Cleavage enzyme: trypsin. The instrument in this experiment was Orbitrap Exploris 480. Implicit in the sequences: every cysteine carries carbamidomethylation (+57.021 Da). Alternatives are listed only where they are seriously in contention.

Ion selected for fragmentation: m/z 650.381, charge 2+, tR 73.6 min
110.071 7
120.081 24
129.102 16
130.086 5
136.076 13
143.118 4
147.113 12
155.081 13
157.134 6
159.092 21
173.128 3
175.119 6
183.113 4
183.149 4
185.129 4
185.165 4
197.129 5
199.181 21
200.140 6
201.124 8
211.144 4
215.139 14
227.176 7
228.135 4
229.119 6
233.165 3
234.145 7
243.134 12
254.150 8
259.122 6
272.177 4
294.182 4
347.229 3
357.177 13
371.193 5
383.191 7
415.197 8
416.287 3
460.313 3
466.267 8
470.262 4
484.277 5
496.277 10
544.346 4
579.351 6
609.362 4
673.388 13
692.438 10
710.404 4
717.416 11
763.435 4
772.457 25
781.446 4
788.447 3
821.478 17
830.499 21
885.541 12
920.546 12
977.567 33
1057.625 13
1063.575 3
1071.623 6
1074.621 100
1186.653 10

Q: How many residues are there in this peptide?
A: The peptide has 11 residues.

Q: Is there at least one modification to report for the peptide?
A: The answer is no.

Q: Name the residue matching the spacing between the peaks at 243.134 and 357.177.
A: The step is 114.043; asparagine (N) has residue mass 114.043 and matches it.

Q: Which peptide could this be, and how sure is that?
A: LENILEQLISK
Assignment confidence: 99%

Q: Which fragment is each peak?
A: 147.113 = y1 +K; 234.145 = y2 +S; 347.229 = y3 +I; 460.313 = y4 +L; 717.416 = y6 +EQ; 830.499 = y7 +L; 1057.625 = y9 +NI; 243.134 = b2 +LE; 357.177 = b3 +N; 470.262 = b4 +I; 129.102 = y1-H2O; 130.086 = y1-NH3; 215.139 = a2
Probable co-eluting peptide: IDWLVEQGIVK, 2+, precursor 650.37. Ions: 229.119 = b2; 415.197 = b3; 416.287 = y4; 544.346 = y5; 673.388 = y6; 772.457 = y7; 885.541 = y8; 1071.623 = y9; 1186.653 = y10